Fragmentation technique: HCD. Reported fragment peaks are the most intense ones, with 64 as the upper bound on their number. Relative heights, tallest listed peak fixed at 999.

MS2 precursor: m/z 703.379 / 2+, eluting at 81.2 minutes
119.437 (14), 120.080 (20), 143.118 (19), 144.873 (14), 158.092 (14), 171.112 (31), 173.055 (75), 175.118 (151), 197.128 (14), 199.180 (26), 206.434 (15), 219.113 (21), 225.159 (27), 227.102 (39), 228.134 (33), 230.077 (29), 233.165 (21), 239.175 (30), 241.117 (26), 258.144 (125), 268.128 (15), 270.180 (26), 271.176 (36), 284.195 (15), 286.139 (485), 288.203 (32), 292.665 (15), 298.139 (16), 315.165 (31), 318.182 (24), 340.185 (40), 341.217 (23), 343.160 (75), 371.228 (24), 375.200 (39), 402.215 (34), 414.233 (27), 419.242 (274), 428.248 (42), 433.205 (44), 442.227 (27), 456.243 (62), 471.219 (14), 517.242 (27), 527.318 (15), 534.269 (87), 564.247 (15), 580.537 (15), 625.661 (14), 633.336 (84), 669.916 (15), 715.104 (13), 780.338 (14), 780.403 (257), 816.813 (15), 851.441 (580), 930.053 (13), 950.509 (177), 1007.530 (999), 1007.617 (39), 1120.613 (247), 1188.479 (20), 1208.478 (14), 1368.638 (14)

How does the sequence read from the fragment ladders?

The neutral mass calculated from the precursor m/z 703.379 and charge 2+ is 1404.743 Da.

y fragments, read from the C-terminus, starting with one water and one proton (19.018):
y1 175.118: +156.100 = R
y2 288.203: +113.085 = L/I
y3 419.242: +131.039 = M
y4 534.269: +115.027 = D
y5 633.336: +99.067 = V
y6 780.403: +147.067 = F
y7 851.441: +71.038 = A
y8 950.509: +99.068 = V
y9 1007.530: +57.021 = G
y10 1120.613: +113.083 = L/I
Interval from the last y ion to the full peptide (MH+): 285.14 = a gap that may be E + R, or V + W (this step gives no order)

The b series is read from the N-terminus and starts from a proton (1.007):
b2 173.055: +172.048 = a gap that may be D + G (this step gives no order)
b3 286.139: +113.084 = L/I
b5 456.243: +170.104 = a gap that may be A + V, or G + L/I (this step gives no order)

These singly charged ions give only part of the sequence: {172.048}LLGVAFVDMLR. L = Leu or Ile.

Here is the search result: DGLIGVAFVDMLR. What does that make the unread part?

172.048 Da is DG, whose residues add up to 172.048.
The peptide's calculated mass is 1404.744 Da.

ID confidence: 99%
Labelled peaks: imm(F) = 120.08; internal GL-28 = 143.12; y1-17 = 158.09; internal GL = 171.11; b2 = 173.06; y1 = 175.12; internal AF = 219.11; internal GVA = 228.13; a3 = 258.14; b3-18 = 268.13; internal IGV = 270.18; y2-17 = 271.18; internal GLI = 284.20; b3 = 286.14; y2 = 288.20; internal VAF = 318.18; internal GLIG = 341.22; internal GVAF = 375.20; y3-17 = 402.22; y3 = 419.24; a5 = 428.25; internal AFVD = 433.21; b5 = 456.24; y4-17 = 517.24; y4 = 534.27; y5 = 633.34; y6 = 780.40; y7 = 851.44; y8 = 950.51; y9 = 1007.53; y10 = 1120.61